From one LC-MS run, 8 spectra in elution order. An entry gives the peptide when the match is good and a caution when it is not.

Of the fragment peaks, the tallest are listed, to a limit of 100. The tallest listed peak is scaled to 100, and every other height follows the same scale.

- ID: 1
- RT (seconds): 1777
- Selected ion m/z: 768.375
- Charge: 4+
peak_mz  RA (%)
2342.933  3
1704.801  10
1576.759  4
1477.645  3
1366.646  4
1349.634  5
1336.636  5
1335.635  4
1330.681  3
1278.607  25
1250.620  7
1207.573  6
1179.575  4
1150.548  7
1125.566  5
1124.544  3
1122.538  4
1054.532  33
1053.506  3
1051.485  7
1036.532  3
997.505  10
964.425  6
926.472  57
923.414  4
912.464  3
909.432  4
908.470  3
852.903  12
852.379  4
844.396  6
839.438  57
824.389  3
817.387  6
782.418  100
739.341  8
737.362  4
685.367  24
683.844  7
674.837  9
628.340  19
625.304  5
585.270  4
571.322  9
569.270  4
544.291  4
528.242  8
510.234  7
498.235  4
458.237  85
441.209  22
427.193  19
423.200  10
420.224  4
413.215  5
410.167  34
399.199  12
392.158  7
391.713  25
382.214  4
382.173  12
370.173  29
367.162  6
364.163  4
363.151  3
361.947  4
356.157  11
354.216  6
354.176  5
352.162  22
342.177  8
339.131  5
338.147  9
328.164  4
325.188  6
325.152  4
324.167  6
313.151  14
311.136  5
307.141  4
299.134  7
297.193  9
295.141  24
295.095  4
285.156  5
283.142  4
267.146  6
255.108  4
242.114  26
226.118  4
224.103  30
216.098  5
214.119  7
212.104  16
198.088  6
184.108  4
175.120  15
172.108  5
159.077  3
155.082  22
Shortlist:
1. [Carbamidomethyl]-GPSGAPGPDGNKGEAGAVGAPGSAGASGPGGLPGER	outside chance, 35%
2. GPSGAPGPDGNK[Carbamidomethyl]GEAGAVGAPGSAGASGPGGLPGER	outside chance, 10%
3. anything else	uncertain, 55%
Fragment matches for the first candidate: [(175.120, "y1"), (458.237, "y4"), (571.322, "y5"), (628.340, "y6"), (685.367, "y7"), (782.418, "y8"), (391.713, "y8++"), (839.438, "y9"), (420.224, "y9++"), (926.472, "y10"), (997.505, "y11"), (1054.532, "y12"), (1125.566, "y13"), (683.844, "y16++"), (212.104, "b2"), (299.134, "b3"), (356.157, "b4"), (427.193, "b5"), (964.425, "b11"), (739.341, "b17++"), (1576.759, "b18"), (817.387, "b19++"), (1704.801, "b20"), (852.903, "b20++"), (441.209, "y4-NH3"), (908.470, "y10-H2O"), (1036.532, "y12-H2O"), (674.837, "y16-H2O++"), (338.147, "b4-H2O"), (844.396, "b20-NH3++"), (184.108, "a2"), (328.164, "a4"), (399.199, "a5"), (155.082, "internal PG"), (159.077, "internal SA"), (198.088, "internal SGA-H2O"), (216.098, "internal SGA"), (224.103, "internal PSG-H2O"), (226.118, "internal GAP"), (242.114, "internal PSG"), (283.142, "internal GAPG"), (285.156, "internal GAVG"), (313.151, "internal PSGA"), (325.188, "internal VGAP"), (367.162, "internal PGPD"), (370.173, "internal PGSAG"), (569.270, "internal PDGNKG")]

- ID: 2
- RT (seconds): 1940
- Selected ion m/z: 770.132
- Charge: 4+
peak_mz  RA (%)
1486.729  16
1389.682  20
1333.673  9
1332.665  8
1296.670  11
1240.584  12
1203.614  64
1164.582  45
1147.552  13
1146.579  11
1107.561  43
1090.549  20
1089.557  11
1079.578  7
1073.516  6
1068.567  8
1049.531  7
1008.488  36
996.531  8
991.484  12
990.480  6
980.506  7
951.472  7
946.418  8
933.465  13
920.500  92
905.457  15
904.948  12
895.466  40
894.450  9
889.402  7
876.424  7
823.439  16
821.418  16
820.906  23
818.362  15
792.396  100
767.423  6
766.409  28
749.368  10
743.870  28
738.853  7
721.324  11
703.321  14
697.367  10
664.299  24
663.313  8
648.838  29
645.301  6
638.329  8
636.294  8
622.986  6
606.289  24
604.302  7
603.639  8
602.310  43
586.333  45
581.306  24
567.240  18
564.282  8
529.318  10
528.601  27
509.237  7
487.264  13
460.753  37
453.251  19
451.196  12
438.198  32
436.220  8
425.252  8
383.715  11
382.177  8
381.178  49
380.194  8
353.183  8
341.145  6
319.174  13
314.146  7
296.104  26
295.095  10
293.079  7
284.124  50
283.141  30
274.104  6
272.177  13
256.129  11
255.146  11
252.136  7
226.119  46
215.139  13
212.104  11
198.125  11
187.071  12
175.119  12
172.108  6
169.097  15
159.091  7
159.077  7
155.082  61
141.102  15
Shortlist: not identified

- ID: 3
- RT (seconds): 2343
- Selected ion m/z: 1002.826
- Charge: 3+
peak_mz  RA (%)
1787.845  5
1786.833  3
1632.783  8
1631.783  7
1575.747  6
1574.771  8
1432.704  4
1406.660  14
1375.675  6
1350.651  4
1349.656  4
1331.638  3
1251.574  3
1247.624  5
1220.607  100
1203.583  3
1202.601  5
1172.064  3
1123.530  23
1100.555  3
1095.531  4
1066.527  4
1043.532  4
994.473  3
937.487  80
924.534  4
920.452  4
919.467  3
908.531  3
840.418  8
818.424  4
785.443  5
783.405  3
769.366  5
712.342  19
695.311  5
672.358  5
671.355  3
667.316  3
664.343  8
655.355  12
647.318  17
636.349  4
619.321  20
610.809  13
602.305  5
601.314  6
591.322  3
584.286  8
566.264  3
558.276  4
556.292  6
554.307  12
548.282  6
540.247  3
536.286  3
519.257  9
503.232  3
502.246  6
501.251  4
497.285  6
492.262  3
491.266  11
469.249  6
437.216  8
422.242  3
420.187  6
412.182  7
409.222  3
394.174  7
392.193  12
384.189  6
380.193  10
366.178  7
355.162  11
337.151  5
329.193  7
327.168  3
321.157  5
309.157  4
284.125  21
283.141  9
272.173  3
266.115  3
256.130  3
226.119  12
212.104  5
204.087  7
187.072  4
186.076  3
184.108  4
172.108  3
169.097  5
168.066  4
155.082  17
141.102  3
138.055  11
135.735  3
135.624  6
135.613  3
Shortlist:
1. [Carbamidomethyl]-GPPGAVGAPGPQGFQGPAGEPGEPGQTGPAGPR	uncertain, 60%
2. anything else	uncertain, 40%
Fragment matches: [(272.173, "y2"), (329.193, "y3"), (497.285, "y5"), (554.307, "y6"), (655.355, "y7"), (783.405, "y8"), (937.487, "y10"), (469.249, "y10++"), (1066.527, "y11"), (1220.607, "y13"), (610.809, "y13++"), (1349.656, "y14"), (1406.660, "y15"), (1574.771, "y17"), (1631.783, "y18"), (1172.064, "y25++"), (212.104, "b2"), (309.157, "b3"), (366.178, "b4"), (437.216, "b5"), (536.286, "b6"), (664.343, "b8"), (818.424, "b10"), (1043.532, "b12"), (1100.555, "b13"), (1247.624, "b14"), (1375.675, "b15"), (1432.704, "b16"), (919.467, "y10-H2O"), (920.452, "y10-NH3"), (1202.601, "y13-H2O"), (1203.583, "y13-NH3"), (1331.638, "y14-H2O"), (184.108, "a2"), (409.222, "a5"), (636.349, "a8"), (141.102, "internal AP-CO"), (155.082, "internal PG"), (169.097, "internal AP"), (187.072, "internal GE"), (226.119, "internal PQ"), (256.130, "internal TGP"), (266.115, "internal GEP-H2O"), (283.141, "internal GPQ"), (284.125, "internal GEP"), (327.168, "internal TGPA"), (355.162, "internal PAGE"), (380.193, "internal PGPQ"), (384.189, "internal PGQT"), (412.182, "internal EPGQ"), (422.242, "internal PPGAV"), (584.286, "internal PGPQGF"), (1350.651, "y14 13C"), (1632.783, "y18 13C")]

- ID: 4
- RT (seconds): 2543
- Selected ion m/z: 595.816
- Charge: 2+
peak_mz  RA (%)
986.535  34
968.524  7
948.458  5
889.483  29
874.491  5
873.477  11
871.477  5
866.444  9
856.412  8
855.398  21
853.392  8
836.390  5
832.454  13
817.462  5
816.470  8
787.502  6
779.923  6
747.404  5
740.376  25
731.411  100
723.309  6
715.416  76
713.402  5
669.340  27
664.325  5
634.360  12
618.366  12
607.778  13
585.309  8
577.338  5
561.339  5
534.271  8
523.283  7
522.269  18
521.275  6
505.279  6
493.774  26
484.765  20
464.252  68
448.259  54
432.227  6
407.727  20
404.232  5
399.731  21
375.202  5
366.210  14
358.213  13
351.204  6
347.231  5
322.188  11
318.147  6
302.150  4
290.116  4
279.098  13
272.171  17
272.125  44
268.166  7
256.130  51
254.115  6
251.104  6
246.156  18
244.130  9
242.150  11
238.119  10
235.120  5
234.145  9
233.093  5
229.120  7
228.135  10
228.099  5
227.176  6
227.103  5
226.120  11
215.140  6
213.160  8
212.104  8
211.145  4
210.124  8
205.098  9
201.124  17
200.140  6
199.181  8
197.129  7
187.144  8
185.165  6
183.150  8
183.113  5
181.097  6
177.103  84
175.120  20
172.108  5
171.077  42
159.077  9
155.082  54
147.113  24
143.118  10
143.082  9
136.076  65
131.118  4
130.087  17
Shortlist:
1. GFPGTPGLP[Oxidation]GFK	favoured, 65%
2. GFPGTP[Oxidation]GLPGFK	outside chance, 10%
3. anything else	outside chance, 25%
Fragment matches for the first candidate: [(147.113, "y1"), (351.204, "y3"), (464.252, "y4"), (577.338, "y5"), (634.360, "y6"), (731.411, "y7"), (366.210, "y7++"), (832.454, "y8"), (889.483, "y9"), (986.535, "y10"), (493.774, "y10++"), (205.098, "b2"), (302.150, "b3"), (130.087, "y1-NH3"), (407.727, "y8-H2O++"), (871.477, "y9-H2O"), (968.524, "y10-H2O"), (484.765, "y10-H2O++"), (177.103, "a2"), (238.119, "internal PGT-H2O"), (256.130, "internal PGT"), (268.166, "internal PGL"), (318.147, "internal P[Oxidation]GF"), (585.309, "internal PGLP[Oxidation]GF")]

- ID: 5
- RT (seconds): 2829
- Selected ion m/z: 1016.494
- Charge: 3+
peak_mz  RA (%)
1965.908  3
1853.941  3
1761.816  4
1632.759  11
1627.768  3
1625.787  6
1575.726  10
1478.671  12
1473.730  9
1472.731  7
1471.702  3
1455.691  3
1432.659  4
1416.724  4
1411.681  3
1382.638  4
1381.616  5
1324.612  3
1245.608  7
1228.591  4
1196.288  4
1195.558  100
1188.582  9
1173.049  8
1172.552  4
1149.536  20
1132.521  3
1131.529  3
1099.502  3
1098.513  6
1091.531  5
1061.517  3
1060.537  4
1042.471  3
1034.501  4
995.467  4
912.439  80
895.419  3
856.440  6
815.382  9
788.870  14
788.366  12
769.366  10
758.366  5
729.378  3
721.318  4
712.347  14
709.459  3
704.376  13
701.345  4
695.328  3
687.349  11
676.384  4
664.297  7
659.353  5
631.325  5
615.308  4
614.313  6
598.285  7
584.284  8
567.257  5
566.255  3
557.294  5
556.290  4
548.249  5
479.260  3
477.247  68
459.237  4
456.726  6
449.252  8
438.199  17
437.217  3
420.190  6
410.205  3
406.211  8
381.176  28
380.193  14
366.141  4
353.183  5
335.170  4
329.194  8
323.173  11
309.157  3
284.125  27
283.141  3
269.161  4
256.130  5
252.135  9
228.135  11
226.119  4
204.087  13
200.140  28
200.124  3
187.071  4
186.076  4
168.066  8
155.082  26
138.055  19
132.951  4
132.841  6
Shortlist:
1. [Carbamidomethyl]-GLPGPPGAPGPQGFQGPPGEPGEPGGSGPMGPR	uncertain, 60%
2. anything else	uncertain, 40%
Fragment matches: [(329.194, "y3"), (557.294, "y5"), (614.313, "y6"), (701.345, "y7"), (758.366, "y8"), (815.382, "y9"), (912.439, "y10"), (456.726, "y10++"), (1098.513, "y12"), (1195.558, "y13"), (598.285, "y13++"), (1324.612, "y14"), (1381.616, "y15"), (1478.671, "y16"), (1575.726, "y17"), (788.366, "y17++"), (1632.759, "y18"), (1172.552, "y25++"), (228.135, "b2"), (479.260, "b5"), (704.376, "b8"), (1472.731, "b16"), (895.419, "y10-NH3"), (1455.691, "b16-NH3"), (200.140, "a2"), (676.384, "a8"), (226.119, "internal PGA"), (252.135, "internal PGP"), (283.141, "internal GPQ"), (284.125, "internal PGE"), (309.157, "internal GPPG"), (323.173, "internal PPGA"), (380.193, "internal PGPQ"), (381.176, "internal PPGE"), (406.211, "internal PGPPG"), (437.217, "internal PGPQG"), (438.199, "internal PGEPG"), (477.247, "internal PGPPGA"), (584.284, "internal PGPQGF"), (788.870, "y17++ 13C"), (1173.049, "y25++ 13C"), (1473.730, "b16 13C")]

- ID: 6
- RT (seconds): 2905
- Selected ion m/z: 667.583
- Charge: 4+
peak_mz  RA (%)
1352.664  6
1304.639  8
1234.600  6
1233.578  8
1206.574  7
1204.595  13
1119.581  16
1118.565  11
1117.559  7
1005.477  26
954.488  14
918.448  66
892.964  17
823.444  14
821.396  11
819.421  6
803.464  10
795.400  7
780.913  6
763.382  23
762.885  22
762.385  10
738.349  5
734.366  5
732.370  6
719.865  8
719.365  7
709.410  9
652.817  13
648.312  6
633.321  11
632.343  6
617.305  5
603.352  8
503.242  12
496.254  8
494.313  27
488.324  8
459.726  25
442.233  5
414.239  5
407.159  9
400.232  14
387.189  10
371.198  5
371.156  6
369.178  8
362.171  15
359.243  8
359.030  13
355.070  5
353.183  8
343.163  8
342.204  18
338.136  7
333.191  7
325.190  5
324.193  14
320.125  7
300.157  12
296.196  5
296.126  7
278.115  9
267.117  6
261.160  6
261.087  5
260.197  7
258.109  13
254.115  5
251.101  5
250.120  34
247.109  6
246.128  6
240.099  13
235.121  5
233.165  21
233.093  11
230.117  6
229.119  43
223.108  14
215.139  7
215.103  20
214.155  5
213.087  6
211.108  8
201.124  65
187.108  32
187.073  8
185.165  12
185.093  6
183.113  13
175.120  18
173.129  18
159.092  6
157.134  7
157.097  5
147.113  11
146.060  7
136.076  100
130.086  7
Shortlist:
1. EVIVGPDTTSYSLADLSPSTHYSAR picked at isotope +1	secure, 99%
Matched intensity: 42%
Fragment matches: [(175.120, "y1"), (333.191, "y3"), (496.254, "y4"), (633.321, "y5"), (734.366, "y6"), (821.396, "y7"), (918.448, "y8"), (459.726, "y8++"), (1005.477, "y9"), (503.242, "y9++"), (1118.565, "y10"), (1233.578, "y11"), (617.305, "y11++"), (1304.639, "y12"), (652.817, "y12++"), (229.119, "b2"), (342.204, "b3"), (211.108, "b2-H2O"), (324.193, "b3-H2O"), (201.124, "a2"), (300.157, "internal LAD"), (320.125, "internal SYS-H2O"), (338.136, "internal SYS"), (369.178, "internal VGPD"), (371.156, "internal GPDT"), (387.189, "internal SLAD"), (136.076, "immonium Y")]

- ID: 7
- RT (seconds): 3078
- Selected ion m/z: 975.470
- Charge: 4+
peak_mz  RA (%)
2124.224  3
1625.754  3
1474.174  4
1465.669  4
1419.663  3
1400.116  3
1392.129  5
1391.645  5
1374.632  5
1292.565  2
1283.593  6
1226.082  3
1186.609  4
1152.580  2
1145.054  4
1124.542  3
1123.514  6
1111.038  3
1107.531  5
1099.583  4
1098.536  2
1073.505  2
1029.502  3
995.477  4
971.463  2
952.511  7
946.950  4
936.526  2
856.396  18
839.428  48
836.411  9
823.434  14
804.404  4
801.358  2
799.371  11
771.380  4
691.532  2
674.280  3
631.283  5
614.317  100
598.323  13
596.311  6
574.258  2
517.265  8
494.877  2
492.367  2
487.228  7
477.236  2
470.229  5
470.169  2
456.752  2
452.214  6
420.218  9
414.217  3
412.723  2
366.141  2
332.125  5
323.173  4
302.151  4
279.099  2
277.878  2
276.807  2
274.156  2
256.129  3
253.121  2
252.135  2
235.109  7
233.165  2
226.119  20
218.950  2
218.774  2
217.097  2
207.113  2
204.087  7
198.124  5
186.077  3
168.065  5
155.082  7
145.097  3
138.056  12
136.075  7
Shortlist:
1. GRTGDSGPAGPP[Oxidation]GPPGPPGP[Oxidation]PGPPSGGYDFSFLPQPP[Oxidation]QEK	outside chance, 15%
2. GRTGDSGPAGP[Oxidation]PGPPGPPGPP[Oxidation]GPPSGGYDFSFLPQPP[Oxidation]QEK	outside chance, 10%
3. GRTGDSGPAGPPGPP[Oxidation]GPPGP[Oxidation]PGPPSGGYDFSFLPQPP[Oxidation]QEK	outside chance, 5%
4. anything else	favoured, 70%
Fragment matches for the first candidate: [(517.265, "y4"), (614.317, "y5"), (839.428, "y7"), (420.218, "y7++"), (952.511, "y8"), (1099.583, "y9"), (1186.609, "y10"), (487.228, "b5"), (574.258, "b6"), (631.283, "b7"), (799.371, "b9"), (856.396, "b10"), (1123.514, "b13"), (1374.632, "b16"), (1625.754, "b19"), (946.950, "b22++"), (995.477, "b23++"), (1226.082, "b28++"), (1283.593, "b29++"), (1474.174, "b32++"), (596.311, "y5-H2O"), (235.109, "b5-H2O++"), (1107.531, "b26-NH3++"), (1391.645, "b31-H2O++"), (1392.129, "b31-NH3++"), (1465.669, "b32-NH3++"), (771.380, "a9"), (155.082, "internal GP"), (198.124, "internal PQ-CO"), (226.119, "internal PQ"), (252.135, "internal GPP"), (279.099, "internal YD"), (323.173, "internal PQP"), (136.075, "immonium Y")]

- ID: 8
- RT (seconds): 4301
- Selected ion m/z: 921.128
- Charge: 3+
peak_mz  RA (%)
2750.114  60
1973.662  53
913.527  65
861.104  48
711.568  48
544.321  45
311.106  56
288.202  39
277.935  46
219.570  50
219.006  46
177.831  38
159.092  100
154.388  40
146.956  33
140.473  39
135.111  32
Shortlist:
1. YM[Oxidation]WPDPSGTLDPTWALQQLQQLR picked at isotope +1	uncertain, 55%
2. anything else	uncertain, 45%
Fragment matches: [(288.202, "y2"), (544.321, "y4"), (913.527, "y7"), (311.106, "b2"), (159.092, "immonium W")]

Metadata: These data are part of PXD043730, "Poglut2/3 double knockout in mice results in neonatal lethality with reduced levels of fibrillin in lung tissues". Species sampled: Mus musculus. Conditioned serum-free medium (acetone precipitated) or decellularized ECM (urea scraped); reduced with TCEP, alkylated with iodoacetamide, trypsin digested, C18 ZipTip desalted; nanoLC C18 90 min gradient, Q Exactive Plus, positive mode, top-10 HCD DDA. The protein sample was treated with trypsin for digestion. Tandem mass spectra were obtained by HCD.